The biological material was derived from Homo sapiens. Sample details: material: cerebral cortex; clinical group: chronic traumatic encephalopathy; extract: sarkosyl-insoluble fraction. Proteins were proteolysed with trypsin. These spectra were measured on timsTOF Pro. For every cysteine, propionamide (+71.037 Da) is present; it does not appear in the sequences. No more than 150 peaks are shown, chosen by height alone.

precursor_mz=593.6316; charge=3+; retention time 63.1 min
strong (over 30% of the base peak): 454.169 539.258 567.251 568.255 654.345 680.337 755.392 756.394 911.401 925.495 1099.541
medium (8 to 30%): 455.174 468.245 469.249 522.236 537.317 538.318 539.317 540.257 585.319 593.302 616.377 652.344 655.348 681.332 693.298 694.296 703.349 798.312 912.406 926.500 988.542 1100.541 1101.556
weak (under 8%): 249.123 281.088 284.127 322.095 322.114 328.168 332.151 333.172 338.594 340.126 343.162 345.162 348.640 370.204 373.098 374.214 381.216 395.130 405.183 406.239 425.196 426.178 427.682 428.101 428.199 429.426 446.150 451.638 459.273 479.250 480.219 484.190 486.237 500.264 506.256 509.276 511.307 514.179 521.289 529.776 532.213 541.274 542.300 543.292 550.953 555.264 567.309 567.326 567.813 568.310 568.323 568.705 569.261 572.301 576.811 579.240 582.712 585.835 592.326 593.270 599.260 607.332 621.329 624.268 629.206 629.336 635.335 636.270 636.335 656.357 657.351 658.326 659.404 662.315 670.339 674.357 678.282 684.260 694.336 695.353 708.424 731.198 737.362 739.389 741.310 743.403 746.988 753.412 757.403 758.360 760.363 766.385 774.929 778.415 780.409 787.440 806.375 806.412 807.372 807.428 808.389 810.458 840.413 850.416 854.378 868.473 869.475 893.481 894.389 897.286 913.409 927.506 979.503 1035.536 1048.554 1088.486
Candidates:
#1 SHDNIICGITSVSFSK 0.99
Modified residues: only the fixed ones; Error: +3.4 ppm; Matched intensity: 56%; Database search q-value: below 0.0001; Protein's organism: Homo sapiens; Precursor neutral mass: 1777.873 Da
Explained peaks:
y3: 381.216
y4: 468.245
y5: 567.309
y6: 654.345
y7: 755.392
y8: 868.473
y9: 925.495
y10: 1099.541
b3: 340.126
b4: 454.169
b5: 567.251
b5^2: 284.127
b6: 680.337
b7: 854.378
b8: 911.401
y10-H2O^2: 541.274
b3-H2O: 322.114
b6-H2O: 662.315
b8-NH3: 894.389
a5: 539.258
a6: 652.344
internal DNI: 343.162
internal HDNI: 480.219
b4 isotope: 455.174
y4 isotope: 469.249
a5 isotope: 540.257
y6 isotope: 655.348
y6 2nd isotope: 656.357
y7 isotope: 756.394
y7 2nd isotope: 757.403
y8 isotope: 869.475
b8 isotope: 912.406
b8 2nd isotope: 913.409
y9 isotope: 926.500
y9 2nd isotope: 927.506
y10 isotope: 1100.541